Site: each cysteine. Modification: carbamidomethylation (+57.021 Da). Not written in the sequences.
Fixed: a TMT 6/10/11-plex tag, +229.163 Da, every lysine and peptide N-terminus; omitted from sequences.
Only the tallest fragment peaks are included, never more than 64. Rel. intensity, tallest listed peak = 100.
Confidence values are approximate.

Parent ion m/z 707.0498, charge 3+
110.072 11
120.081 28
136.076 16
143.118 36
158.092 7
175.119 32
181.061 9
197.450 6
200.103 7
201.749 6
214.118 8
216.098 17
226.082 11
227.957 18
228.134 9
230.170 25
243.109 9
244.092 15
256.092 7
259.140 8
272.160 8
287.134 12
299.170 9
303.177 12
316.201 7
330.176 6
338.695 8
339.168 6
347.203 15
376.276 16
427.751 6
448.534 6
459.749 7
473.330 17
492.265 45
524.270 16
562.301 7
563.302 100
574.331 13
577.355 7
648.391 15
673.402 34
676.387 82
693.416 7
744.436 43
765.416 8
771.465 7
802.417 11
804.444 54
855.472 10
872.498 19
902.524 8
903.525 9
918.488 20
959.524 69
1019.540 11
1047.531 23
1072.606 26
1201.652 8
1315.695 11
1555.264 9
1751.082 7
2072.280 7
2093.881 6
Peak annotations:
y1	175.119
y3	347.203
y5	574.331
y6	673.402
y7	744.436
y8	872.498
y9	959.524
y10	1072.606
y11	1201.652
y12	1315.695
b2	492.265
b3	563.302
b4	676.387
b5	804.444
b6	918.488
b7	1047.531
y1-17	158.092
y2-17	259.140
y3-17	330.176
y8-17	855.472
a4	648.391
a7	1019.540
internal-QA	200.103
internal-VN	214.118
internal-SQ	216.098
internal-NE-18	226.082
internal-NL	228.134
internal-QN	243.109
internal-NE	244.092
internal-SQA	287.134
internal-QAV	299.170
immonium F	120.081
cleaved tag	230.170
Suggested sequence: FDALQNELSQAVNLATR - very high, 99%
Chemical formula: C89[13C]4H152N25[15N]O30; Monoisotopic mass: 2118.1272 Da; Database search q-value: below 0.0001; From protein: Centrobin, isoform A (Cnb, Q9I7U5); Position in protein: 309-325; Taxon: Drosophila melanogaster; Observed mass: 2118.128 Da

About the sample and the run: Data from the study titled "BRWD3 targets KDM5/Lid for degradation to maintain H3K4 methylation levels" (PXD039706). Sample species: Drosophila melanogaster. Recorded for this sample: material: embryos; time: 18-24 h after egg laying; extract: anti-HA immunoprecipitation; mixed conditions: BRWD3-HA IP and Oregon-R control IP, 3 replicates each. Protease for the digest: trypsin. Fragment spectra were generated by HCD and measured on Orbitrap Fusion.